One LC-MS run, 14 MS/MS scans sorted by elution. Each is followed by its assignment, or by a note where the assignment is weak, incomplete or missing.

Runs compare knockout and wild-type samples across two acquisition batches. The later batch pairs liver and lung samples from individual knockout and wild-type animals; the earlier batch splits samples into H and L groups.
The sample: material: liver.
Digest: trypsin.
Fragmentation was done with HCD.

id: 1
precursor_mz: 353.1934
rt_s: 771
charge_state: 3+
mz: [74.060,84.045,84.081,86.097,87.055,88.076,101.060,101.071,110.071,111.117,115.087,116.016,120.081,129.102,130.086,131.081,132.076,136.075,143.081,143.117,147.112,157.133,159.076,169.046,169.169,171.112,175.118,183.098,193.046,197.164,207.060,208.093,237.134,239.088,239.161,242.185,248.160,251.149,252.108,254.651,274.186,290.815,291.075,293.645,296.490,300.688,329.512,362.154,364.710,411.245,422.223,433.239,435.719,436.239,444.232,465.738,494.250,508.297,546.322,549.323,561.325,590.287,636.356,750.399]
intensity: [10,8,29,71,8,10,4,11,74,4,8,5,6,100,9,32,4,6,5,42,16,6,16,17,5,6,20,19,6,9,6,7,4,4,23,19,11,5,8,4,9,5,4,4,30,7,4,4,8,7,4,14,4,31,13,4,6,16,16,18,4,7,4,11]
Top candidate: AVHNQPHVR (firm, 98%)
Labelled peaks: y1 175.118; y2 274.186; y3 411.245; y4 508.297; y4 2+ 254.651; y5 636.356; y6 750.399; y7 2+ 444.232; y7 3+ 296.490; y8 3+ 329.512; b2 171.112; y7-NH3 2+ 435.719; a2 143.117; Imm-Q-NH3 84.045; Imm-N 87.055; Imm-Q 101.071; Imm-H 110.071

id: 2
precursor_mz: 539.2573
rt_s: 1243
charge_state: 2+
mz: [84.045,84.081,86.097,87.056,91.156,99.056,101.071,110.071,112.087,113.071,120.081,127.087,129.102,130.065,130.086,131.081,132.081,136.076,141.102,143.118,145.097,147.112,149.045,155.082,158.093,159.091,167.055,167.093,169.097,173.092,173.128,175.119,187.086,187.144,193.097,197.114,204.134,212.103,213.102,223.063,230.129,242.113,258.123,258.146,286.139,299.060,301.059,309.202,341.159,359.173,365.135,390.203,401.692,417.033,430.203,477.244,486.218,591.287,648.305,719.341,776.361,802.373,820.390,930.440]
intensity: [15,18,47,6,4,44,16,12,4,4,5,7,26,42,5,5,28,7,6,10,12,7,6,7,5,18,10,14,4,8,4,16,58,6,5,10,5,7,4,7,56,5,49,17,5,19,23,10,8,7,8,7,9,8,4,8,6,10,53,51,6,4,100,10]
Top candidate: AWTAGNSNTR (firm, 99%)
Labelled peaks: y1 175.119; y3 390.203; y4 477.244; y5 591.287; y6 648.305; y7 719.341; y8 820.390; b2 258.123; b3 359.173; b4 430.203; y1-NH3 158.093; y8-H2O 802.373; y8-H2O 2+ 401.692; b3-H2O 341.159; a2 230.129; internal TA-CO 145.097; internal TA-H2O 155.082; internal TA 173.092; Imm-N 87.056; Imm-R-NH3 112.087; Imm-W 159.091

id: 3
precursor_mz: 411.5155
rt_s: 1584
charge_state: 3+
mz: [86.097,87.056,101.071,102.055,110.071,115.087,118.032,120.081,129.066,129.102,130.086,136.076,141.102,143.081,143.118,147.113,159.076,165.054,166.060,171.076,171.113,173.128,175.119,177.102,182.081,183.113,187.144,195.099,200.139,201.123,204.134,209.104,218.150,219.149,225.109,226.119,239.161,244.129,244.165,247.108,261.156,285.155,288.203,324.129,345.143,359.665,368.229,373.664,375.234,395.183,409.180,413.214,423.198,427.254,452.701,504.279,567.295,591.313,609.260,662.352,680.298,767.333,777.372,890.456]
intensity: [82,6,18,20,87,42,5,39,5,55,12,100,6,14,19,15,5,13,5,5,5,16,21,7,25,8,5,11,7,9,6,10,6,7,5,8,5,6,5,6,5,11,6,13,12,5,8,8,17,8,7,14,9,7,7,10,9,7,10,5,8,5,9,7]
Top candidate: AADAHVDAHYY (good, 85%); else something else (speculative, 15%)
Labelled peaks: y1 182.081; y2 345.143; y6 767.333; y7 2+ 452.701; b2 143.081; b7 680.298; a2 115.087; internal DAH 324.129; internal DAHV 423.198; Imm-H 110.071; Imm-Y 136.076

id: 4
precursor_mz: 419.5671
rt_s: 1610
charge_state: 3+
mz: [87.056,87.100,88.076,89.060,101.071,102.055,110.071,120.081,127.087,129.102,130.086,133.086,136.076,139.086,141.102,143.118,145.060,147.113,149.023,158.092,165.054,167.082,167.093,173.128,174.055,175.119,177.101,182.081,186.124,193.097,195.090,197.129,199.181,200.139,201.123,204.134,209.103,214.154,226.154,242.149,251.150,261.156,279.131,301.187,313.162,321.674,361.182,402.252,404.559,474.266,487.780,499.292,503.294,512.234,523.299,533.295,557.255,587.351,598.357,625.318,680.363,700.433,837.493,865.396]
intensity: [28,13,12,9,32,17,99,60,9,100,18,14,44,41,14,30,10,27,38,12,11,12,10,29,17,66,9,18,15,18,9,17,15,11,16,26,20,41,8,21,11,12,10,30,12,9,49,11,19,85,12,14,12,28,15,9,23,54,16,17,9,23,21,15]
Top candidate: [+57.0215]-GPAHHLLLGER (fair, 65%); else something else (speculative, 35%)
Labelled peaks: y1 175.119; y3 361.182; y4 474.266; y5 587.351; y6 700.433; y7 837.493; y8 2+ 487.780; y9 2+ 523.299; b5 557.255; b5 2+ 279.131; y1-NH3 158.092; a1 87.056; Imm-E 102.055; Imm-H 110.071

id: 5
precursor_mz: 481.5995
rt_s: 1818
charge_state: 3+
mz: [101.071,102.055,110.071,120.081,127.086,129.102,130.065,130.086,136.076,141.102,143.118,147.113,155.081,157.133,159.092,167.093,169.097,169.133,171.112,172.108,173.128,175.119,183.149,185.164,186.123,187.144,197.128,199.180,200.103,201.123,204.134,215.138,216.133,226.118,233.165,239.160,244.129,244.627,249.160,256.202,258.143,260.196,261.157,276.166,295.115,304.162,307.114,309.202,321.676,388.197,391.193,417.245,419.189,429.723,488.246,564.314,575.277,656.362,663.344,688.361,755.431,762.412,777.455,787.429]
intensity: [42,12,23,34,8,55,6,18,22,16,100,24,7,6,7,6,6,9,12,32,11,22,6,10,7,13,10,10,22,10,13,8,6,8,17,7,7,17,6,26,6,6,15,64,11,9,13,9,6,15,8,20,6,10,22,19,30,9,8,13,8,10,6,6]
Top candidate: [+57.0215]-LIDKEVISPDTR (good, 85%); else something else (speculative, 15%)
Labelled peaks: y1 175.119; y2 276.166; y3 391.193; y4 488.246; y4 2+ 244.627; y5 575.277; y6 688.361; y7 787.429; b1 171.112; b5 656.362; b6 755.431; a1 143.118; a2 256.202; Imm-E 102.055

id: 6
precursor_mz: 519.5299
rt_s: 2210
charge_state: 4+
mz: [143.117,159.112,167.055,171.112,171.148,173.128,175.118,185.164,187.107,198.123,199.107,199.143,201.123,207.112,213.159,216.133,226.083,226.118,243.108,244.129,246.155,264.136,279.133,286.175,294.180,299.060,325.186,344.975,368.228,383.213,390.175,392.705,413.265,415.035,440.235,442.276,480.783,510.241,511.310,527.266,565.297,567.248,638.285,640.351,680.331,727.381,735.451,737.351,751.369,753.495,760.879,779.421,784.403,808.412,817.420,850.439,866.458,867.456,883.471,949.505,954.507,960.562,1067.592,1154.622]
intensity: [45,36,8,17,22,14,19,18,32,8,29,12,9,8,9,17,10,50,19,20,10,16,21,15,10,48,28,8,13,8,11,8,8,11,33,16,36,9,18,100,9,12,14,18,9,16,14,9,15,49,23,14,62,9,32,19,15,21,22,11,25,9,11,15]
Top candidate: [+57.0215]-VSVVLGGDHSLAVGSISGHAR (fair, 70%); else something else (speculative, 30%)
Labelled peaks: y1 175.118; y2 246.155; y3 383.213; y4 440.235; y5 527.266; y5 2+ 264.136; y6 640.351; y7 727.381; y8 784.403; y8 2+ 392.705; y9 883.471; y10 954.507; y11 1067.592; y12 1154.622; y16 2+ 760.879; y17 2+ 817.420; b2 244.129; y5-NH3 510.241; y17-H2O 2+ 808.412; b2-H2O 226.118; b3-H2O 325.186; a2 216.133; internal LG-CO 143.117; internal SV-CO 159.112; internal LG 171.112; internal VV-CO 171.148; internal SL-CO 173.128; internal VL-CO 185.164; internal SV 187.107; internal VV 199.143; internal SL 201.123; internal VL 213.159; internal SVV 286.175

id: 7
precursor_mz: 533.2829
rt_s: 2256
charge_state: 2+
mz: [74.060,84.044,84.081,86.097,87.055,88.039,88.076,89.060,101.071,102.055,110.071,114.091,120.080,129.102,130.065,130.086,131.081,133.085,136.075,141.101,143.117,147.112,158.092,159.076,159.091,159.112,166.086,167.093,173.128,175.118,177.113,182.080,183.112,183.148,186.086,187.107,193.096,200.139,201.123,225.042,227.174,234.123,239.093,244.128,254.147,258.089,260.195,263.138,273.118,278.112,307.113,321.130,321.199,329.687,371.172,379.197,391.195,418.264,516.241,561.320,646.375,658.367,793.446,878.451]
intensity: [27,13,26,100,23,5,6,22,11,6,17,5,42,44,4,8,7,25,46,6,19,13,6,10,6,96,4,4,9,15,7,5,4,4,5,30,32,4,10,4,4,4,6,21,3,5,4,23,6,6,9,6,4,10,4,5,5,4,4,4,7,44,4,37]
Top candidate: TGNFLDGTLK (fair, 80%); else something else (speculative, 20%)
Labelled peaks: y1 147.112; y2 260.195; y4 418.264; y6 646.375; y7 793.446; b2 159.076; b3 273.118; y1-H2O 129.102; y1-NH3 130.086; b5-NH3 516.241; a1 74.060; a2 131.081; Imm-K-NH3 84.081; Imm-L/I 86.097; Imm-N 87.055; Imm-D 88.039; Imm-F 120.080

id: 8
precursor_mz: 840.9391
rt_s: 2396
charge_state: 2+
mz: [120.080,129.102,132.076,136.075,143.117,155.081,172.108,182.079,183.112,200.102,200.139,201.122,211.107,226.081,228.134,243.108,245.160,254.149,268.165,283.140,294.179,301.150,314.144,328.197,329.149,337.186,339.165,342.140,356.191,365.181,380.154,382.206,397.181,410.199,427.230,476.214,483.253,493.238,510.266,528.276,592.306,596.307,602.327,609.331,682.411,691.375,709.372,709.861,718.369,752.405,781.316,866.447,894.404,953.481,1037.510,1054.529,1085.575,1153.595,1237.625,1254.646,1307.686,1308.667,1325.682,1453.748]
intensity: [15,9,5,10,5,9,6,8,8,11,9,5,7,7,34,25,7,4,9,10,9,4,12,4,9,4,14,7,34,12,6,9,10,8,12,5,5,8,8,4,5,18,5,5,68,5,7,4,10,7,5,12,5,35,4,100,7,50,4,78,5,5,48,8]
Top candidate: LNQATVTSNRPGLFY (firm, 99%)
Labelled peaks: y1 182.079; y2 329.149; y5 596.307; y6 752.405; y7 866.447; y8 953.481; y9 1054.529; y10 1153.595; y11 1254.646; y12 1325.682; y13 1453.748; b2 228.134; b3 356.191; b4 427.230; b5 528.276; b10 1085.575; y9-NH3 1037.510; y11-NH3 1237.625; y12-NH3 1308.667; y13-H2O 2+ 718.369; b2-NH3 211.107; b3-NH3 339.165; b4-NH3 410.199; b5-H2O 510.266; b6-H2O 609.331; a2 200.139; a3 328.197; internal PG 155.081; internal QA-CO 172.108; internal TV-H2O 183.112; internal QA 200.102; internal TV 201.122; internal NQ 243.108; internal PGL 268.165; internal QAT-H2O 283.140; internal QAT 301.150; internal NQA 314.144; Imm-F 120.080; Imm-Y 136.075

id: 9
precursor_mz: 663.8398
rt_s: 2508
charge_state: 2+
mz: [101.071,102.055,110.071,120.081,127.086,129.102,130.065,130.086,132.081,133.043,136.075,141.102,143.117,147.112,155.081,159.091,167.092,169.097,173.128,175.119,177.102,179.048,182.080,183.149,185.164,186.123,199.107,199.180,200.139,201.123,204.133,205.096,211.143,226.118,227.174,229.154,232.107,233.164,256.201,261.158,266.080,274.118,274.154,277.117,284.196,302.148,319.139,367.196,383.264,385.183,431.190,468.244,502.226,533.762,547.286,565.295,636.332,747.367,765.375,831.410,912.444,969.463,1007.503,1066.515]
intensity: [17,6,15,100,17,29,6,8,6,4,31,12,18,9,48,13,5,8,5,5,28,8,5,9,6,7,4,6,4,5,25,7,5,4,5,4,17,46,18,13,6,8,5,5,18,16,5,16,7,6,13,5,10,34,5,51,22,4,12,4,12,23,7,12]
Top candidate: no confident match

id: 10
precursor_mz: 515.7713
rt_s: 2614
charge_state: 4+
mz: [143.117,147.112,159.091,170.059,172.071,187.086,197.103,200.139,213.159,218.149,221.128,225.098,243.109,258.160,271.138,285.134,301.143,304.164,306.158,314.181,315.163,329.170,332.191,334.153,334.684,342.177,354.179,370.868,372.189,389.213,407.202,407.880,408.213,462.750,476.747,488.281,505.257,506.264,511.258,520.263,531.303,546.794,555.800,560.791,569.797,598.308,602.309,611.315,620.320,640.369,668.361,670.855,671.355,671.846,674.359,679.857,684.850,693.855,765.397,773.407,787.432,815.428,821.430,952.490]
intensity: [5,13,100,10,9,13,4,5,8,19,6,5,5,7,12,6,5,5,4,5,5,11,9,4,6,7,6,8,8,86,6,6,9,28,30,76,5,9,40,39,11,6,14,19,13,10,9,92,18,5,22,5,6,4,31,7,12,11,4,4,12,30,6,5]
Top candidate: [+57.0215]-GRFLHFHSVTFWVGNAK (tentative, 45%); else GRFLH[+57.0215]FHSVTFWVGNAK (speculative, 10%); else something else (tentative, 45%)
Positional isomers that this scan does not fully resolve.
Labelled peaks, assuming the first: y1 147.112; y2 218.149; y3 332.191; y4 389.213; y5 488.281; y6 674.359; y7 821.430; b4 531.303; b5 668.361; b5 2+ 334.684; b6 815.428; b7 952.490; b7 2+ 476.747; b8 2+ 520.263; b9 2+ 569.797; b10 2+ 620.320; b11 2+ 693.855; y2-H2O 200.139; y3-H2O 314.181; y3-NH3 315.163; y4-NH3 372.189; y6-NH3 2+ 329.170; b9-H2O 2+ 560.791; b10-H2O 2+ 611.315; b11-H2O 2+ 684.850; a5 640.369; a6 787.432; internal GN 172.071; internal HS-CO 197.103; internal HS 225.098; internal GNA 243.109; internal VGN 271.138; internal HF 285.134; internal FW-CO 306.158; internal FW 334.153; internal VGNA 342.177; Imm-W 159.091

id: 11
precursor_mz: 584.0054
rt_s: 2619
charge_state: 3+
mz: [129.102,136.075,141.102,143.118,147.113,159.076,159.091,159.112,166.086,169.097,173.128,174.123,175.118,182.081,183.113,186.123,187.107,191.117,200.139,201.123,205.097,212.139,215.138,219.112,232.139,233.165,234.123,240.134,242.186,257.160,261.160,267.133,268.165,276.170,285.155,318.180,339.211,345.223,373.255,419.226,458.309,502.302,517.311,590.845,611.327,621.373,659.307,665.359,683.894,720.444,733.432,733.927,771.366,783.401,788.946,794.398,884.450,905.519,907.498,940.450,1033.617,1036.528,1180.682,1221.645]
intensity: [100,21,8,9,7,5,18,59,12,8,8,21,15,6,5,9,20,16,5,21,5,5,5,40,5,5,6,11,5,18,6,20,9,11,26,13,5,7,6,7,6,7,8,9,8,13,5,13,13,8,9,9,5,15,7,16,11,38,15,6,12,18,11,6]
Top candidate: [+57.0215]-VQVSVFKGQVYILGR (fair, 70%); else something else (speculative, 30%)
Labelled peaks: y1 175.118; y2 232.139; y3 345.223; y4 458.309; y5 621.373; y6 720.444; y8 905.519; y9 1033.617; y9 2+ 517.311; y10 1180.682; y10 2+ 590.845; y12 2+ 683.894; y13 2+ 733.432; b2 285.155; y14-NH3 2+ 788.946; a1 129.102; a2 257.160; Imm-Y 136.075; y13 2+ isotope 733.927

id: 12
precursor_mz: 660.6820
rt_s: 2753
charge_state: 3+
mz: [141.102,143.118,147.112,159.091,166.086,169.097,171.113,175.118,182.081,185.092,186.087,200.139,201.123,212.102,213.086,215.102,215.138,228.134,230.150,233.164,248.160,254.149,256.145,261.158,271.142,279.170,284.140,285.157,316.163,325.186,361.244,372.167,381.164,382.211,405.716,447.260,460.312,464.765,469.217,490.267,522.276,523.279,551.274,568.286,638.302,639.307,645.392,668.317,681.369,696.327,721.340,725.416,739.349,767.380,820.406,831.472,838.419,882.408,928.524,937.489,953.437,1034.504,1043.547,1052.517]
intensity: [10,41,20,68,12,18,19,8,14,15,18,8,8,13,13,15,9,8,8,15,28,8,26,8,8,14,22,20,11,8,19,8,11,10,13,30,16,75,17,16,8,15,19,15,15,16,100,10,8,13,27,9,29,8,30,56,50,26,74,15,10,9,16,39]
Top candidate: VAWGHSTVVDPWGQVLTK (firm, 99%)
Labelled peaks: y1 147.112; y2 248.160; y3 361.244; y4 460.312; y6 645.392; y7 831.472; y8 928.524; y8 2+ 464.765; y9 1043.547; y9 2+ 522.276; b2 171.113; b5 551.274; b6 638.302; b7 739.349; b8 838.419; b9 937.489; b10 1052.517; y2-H2O 230.150; b7-H2O 721.340; b8-H2O 820.406; b10-H2O 1034.504; a2 143.118; a5 523.279; internal DP-CO 185.092; internal GQ 186.087; internal QV-CO 200.139; internal TV 201.123; internal DP 213.086; internal VD 215.102; internal LT 215.138; internal QV 228.134; internal PW-CO 256.145; internal PW 284.140; internal GQV 285.157; internal WGQ 372.167; internal WGH 381.164; internal PWGQ 469.217; internal PWGQV 568.286; internal PWGQVL 681.369; Imm-W 159.091

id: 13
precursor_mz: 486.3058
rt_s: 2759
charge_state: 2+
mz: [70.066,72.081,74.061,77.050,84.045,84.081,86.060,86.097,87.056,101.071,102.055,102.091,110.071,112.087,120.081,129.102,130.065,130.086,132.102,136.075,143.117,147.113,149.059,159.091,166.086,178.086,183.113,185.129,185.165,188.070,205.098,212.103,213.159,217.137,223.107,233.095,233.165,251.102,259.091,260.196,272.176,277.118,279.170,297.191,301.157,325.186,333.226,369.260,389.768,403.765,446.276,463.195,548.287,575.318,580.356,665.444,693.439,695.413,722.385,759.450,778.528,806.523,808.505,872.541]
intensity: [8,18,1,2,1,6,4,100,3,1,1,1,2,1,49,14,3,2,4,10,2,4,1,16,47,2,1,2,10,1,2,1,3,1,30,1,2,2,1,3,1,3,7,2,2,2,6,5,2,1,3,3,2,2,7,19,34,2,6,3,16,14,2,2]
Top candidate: VLRPGGLLF (firm, 98%)
Labelled peaks: y1 166.086; y2 279.170; y7 759.450; y8 872.541; b2 213.159; b3 369.260; b6 580.356; b7 693.439; b8 806.523; b8 2+ 403.765; a2 185.165; a7 665.444; a8 778.528; internal PGG 212.103; internal PGGL 325.186; Imm-P 70.066; Imm-V 72.081; Imm-L/I 86.097; Imm-R-NH3 112.087; Imm-F 120.081

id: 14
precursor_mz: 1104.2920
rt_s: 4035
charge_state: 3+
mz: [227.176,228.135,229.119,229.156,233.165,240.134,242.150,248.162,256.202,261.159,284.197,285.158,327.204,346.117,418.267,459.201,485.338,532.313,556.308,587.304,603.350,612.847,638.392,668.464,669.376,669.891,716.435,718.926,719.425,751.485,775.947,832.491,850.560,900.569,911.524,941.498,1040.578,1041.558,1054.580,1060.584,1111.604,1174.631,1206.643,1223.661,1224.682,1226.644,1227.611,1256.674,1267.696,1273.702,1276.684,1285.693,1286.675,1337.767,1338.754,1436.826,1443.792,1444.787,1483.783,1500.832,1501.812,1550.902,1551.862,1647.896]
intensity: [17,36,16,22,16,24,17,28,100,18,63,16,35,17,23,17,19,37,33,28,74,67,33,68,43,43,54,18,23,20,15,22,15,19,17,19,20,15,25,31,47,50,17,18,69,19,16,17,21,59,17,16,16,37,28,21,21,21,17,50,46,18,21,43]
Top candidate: [+57.0215]-LLTSDPKVEAILVNIFGGIVNC[+57.0215]AIIANGITK (speculative, 15%); else LLTSD[+57.0215]PKVEAILVNIFGGIVNC[+57.0215]AIIANGITK (speculative, 15%); else something else (fair, 70%)
Positional isomers that this scan does not fully resolve.
Labelled peaks, assuming the first: y2 248.162; y4 418.267; y5 532.313; y6 603.350; y7 716.435; y9 900.569; y10 1060.584; y11 1174.631; y12 1273.702; y14 1443.792; y15 1500.832; y16 1647.896; b2 284.197; b5 587.304; b8 911.524; b9 1040.578; b10 1111.604; b10 2+ 556.308; b11 1224.682; b11 2+ 612.847; b12 1337.767; b13 1436.826; b13 2+ 718.926; b14 1550.902; b14 2+ 775.947; b15 2+ 832.491; y12-NH3 1256.674; y15-NH3 1483.783; a2 256.202; internal IL 227.176; internal NI 228.135; internal VE 229.119; internal IF-CO 233.165; internal IF 261.159; internal NGI 285.158; internal LVN 327.204; internal NC[+57.0215]A 346.117; internal PKVEAI 638.392; b13 2+ isotope 719.425; y14 isotope 1444.787